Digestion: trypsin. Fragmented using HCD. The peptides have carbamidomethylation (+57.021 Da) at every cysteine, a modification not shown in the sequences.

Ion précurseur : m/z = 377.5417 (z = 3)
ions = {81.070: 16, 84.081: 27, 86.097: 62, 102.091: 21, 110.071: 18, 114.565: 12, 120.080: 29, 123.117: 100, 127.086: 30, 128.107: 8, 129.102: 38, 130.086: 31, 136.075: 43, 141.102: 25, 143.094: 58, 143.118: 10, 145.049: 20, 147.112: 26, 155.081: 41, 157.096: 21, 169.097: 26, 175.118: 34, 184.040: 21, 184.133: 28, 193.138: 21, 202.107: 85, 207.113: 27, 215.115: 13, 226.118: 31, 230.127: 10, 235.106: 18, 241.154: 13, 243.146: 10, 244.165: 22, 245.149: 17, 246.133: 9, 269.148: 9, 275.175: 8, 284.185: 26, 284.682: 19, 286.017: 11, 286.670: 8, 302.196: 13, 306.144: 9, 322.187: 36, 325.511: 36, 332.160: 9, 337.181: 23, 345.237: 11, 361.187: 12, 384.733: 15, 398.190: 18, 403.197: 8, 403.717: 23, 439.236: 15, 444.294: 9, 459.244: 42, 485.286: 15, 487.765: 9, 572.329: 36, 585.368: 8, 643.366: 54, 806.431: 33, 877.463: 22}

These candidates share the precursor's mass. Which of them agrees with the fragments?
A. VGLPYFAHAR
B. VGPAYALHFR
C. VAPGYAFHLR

B
Ion matches (b and y): 3 for A, 13 for B and 7 for C.

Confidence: 99%
Annotation:
ion	m/z
y1	175.118
y2	322.187
y3	459.244
y3^2	230.127
y4	572.329
y4^2	286.670
y5	643.366
y6	806.431
y6^2	403.717
y7	877.463
y7^2	439.236
y8^2	487.765
y8^3	325.511
b2	157.096
a2	129.102
int. GPA	226.118
int. AYA	306.144
int. PAY	332.160
int. PAYA	403.197
imm. L/I	86.097
imm. H	110.071
imm. F	120.080
imm. Y	136.075